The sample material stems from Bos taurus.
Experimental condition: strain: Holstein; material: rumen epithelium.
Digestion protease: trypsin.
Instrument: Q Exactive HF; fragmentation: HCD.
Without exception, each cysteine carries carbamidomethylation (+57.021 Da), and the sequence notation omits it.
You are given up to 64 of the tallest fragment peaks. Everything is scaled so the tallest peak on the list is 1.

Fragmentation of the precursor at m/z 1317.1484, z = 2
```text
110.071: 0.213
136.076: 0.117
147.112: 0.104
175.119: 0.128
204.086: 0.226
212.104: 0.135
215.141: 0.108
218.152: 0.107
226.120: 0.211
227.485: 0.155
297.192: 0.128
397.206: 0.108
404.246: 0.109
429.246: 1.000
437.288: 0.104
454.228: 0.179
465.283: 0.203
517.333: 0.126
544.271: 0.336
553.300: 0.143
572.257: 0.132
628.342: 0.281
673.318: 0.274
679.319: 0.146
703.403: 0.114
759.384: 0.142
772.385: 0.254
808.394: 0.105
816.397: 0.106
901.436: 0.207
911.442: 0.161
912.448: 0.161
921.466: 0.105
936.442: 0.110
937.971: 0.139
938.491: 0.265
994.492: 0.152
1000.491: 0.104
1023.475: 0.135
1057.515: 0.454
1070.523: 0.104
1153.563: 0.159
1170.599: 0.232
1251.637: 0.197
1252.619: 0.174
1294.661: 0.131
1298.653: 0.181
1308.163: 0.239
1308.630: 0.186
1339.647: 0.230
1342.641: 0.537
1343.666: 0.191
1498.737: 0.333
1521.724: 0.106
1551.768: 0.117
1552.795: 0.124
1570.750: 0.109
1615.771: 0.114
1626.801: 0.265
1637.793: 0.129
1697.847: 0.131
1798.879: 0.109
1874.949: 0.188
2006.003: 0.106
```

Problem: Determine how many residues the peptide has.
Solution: The peptide has 24 residues.

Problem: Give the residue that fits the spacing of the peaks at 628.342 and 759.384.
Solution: A difference of 131.042 is observed; it matches methionine (M), residue mass 131.040.

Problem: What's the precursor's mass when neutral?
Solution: M = (m/z − 1.00728) × 2 = 2632.282 Da.

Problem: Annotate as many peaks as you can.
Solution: y1 +K (147.112), y2 +A (218.152), y4 +SV (404.246), y5 +I (517.333), y7 +AD (703.403), y18 (1874.949), y18²⁺ (937.971), y19 +M (2006.003), y21²⁺ +HY (1153.563), b2 +TI (215.141), b4 +LH (465.283), b5 +Y (628.342), b6 +M (759.384), b7 +G (816.397), b11 (1252.619), b12 +S (1339.647), y19-H2O²⁺ (994.492), a4 (437.288), prec-H2O²⁺ (1308.163), prec-NH3²⁺ (1308.630), imm. H (110.071), imm. Y (136.076)

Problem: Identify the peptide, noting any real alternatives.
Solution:
* TILHYMGTSTFSEYTVVADISVAK - 0.90

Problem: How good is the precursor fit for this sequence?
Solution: Compared with the calculated m/z (1317.1620), the error amounts to -10.3 ppm.

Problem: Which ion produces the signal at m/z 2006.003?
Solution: m/z 2006.003 = y19; the last 19 residues (MGTSTFSEYTVVADISVAK), charge 1+.